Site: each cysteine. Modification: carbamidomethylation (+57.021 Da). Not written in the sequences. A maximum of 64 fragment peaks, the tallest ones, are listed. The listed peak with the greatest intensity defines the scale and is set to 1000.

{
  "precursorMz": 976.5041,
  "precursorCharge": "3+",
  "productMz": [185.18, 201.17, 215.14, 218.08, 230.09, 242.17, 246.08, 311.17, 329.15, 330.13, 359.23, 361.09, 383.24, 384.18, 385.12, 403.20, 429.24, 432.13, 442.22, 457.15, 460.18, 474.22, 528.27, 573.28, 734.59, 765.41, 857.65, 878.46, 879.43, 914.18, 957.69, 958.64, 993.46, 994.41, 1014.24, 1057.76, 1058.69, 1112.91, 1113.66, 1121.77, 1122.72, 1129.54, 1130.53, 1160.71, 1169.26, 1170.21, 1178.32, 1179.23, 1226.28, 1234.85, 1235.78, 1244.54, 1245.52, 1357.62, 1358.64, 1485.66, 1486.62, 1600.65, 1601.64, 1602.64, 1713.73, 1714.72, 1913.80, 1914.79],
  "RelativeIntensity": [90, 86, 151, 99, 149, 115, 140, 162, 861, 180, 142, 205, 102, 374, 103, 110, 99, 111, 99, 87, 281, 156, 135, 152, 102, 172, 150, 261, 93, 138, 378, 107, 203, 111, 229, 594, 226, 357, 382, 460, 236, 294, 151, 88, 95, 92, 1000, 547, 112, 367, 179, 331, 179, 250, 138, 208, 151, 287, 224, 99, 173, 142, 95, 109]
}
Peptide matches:
1) VDNMIIQSISLLDQLDK[Label:13C(6)15N(2)]DINTFSMR[Label:13C(6)15N(4)] (confidence 99%)
Modifications: a heavy SILAC label on K17 and a heavy SILAC label on R25 | Chemical formula: C113[13C]12H209N27[15N]6O42S2 | Calculated mass: 2926.4899 Da | Bond coverage: 20 of 24 | Source protein: Nucleolar protein 56 (NOP56, O00567) | Taxon: Homo sapiens | Neutral mass: 2926.490 Da | Stretches of unproven order: V1-D2, N20-F22, S23-M24
Annotation: 185.18 is y1 | 215.14 is b2 | 311.17 is b3-H2O | 329.15 is b3 | 383.24 is y6^2+ | 403.20 is y3 | 432.13 is a4 | 460.18 is b4 | 573.28 is b5 | 765.41 is y6 | 857.65 is y14^2+ | 878.46 is y7 | 879.43 is y7 isotope | 914.18 is y15^2+ | 957.69 is y16^2+ | 993.46 is y8 | 994.41 is y8 isotope | 1014.24 is y17^2+ | 1057.76 is y18^2+ | 1121.77 is y19^2+ | 1129.54 is y9 | 1130.53 is y9 isotope | 1169.26 is y20-H2O^2+ | 1178.32 is y20^2+ | 1234.85 is y21^2+ | 1244.54 is y10 | 1245.52 is y10 isotope | 1357.62 is y11 | 1358.64 is y11 isotope | 1485.66 is y12 | 1486.62 is y12 isotope | 1600.65 is y13 | 1601.64 is y13 isotope | 1713.73 is y14 | 1714.72 is y14 isotope | 1913.80 is y16 | 1914.79 is y16 isotope

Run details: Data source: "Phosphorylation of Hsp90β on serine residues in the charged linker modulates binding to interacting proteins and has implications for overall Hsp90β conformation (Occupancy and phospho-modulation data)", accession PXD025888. Source organism: Homo sapiens. Data acquired on Orbitrap Fusion. Expect fragment mass errors of up to 0.5 m/z.